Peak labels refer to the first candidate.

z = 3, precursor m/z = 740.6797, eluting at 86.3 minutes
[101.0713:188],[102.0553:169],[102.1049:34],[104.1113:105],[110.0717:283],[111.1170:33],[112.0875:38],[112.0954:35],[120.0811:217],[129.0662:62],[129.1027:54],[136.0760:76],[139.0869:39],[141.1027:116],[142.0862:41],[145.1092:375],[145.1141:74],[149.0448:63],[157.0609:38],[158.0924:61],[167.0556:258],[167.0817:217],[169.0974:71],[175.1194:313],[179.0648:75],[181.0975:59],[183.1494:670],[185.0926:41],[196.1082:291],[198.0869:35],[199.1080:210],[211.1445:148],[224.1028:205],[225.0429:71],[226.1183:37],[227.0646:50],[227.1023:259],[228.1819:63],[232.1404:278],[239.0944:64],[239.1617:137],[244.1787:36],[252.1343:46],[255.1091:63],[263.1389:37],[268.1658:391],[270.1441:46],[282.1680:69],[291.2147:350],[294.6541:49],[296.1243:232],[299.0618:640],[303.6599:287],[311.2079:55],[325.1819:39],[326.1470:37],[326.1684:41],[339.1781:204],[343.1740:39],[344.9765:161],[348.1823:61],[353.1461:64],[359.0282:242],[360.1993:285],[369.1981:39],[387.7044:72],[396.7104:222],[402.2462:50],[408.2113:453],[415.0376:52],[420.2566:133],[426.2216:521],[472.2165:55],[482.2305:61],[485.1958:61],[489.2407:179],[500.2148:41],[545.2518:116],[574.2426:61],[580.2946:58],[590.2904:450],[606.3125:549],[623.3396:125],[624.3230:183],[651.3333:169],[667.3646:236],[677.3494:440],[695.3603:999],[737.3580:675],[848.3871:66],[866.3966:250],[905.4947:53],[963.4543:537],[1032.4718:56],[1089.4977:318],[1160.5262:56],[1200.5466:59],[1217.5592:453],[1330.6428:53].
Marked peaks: 175.1194: y1, 232.1404: y2, 360.1993: y3, 489.2407: y4, 590.2904: y5, 737.3580: y6, 866.3966: y7, 963.4543: y8, 482.2305: y8^2, 282.1680: b1, 426.2216: b3, 624.3230: b5, 695.3603: b6, 348.1823: b6^2, 396.7104: b7^2, 905.4947: b8, 158.0924: y1-NH3, 343.1740: y3-NH3, 472.2165: y4-NH3, 848.3871: y7-H2O, 1032.4718: y9-H3PO4, 1089.4977: y10-H3PO4, 545.2518: y10-H3PO4^2, 1160.5262: y11-H3PO4, 1217.5592: y12-H3PO4, 1330.6428: y13-H3PO4, 408.2113: b3-H2O, 606.3125: b5-H2O, 303.6599: b5-H2O^2, 677.3494: b6-H2O, 339.1781: b6-H2O^2, 387.7044: b7-H2O^2, 667.3646: a6, 129.0662: internal GA, 141.1027: internal AP-CO, 167.0817: internal SP-H2O, 169.0974: internal AP, 181.0975: internal PT-H2O, 183.1494: internal PI-CO, 185.0926: internal SP, 199.1080: internal PT, 211.1445: internal PI, 227.1023: internal PE, 252.1343: internal PTA-H2O, 268.1658: internal PIG, 270.1441: internal PTA, 101.0713: imm Q, 102.0553: imm E, 110.0717: imm H, 112.0875: imm R-NH3, 120.0811: imm F, 145.1092: intact tag
Potential peptides:
1. [iTRAQ4plex]-HGSPTAPIGAGS[Phospho]PEFTEQGR, 0.99
Modified residues: an iTRAQ 4-plex tag on the N-terminus and phosphorylation on S12
Molecular formula: C89[13C]3H143N27[15N]O34P
Theoretical neutral mass: 2219.0130 Da
Mass error: +1.9 ppm
Neutral mass: 2219.017 Da

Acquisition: Material from Mus musculus was analysed. Recorded for this sample: material: primary astrocytes; extract: singly phosphorylated peptides; fraction: 2. Digestion of the proteins employed trypsin. Run on Q Exactive.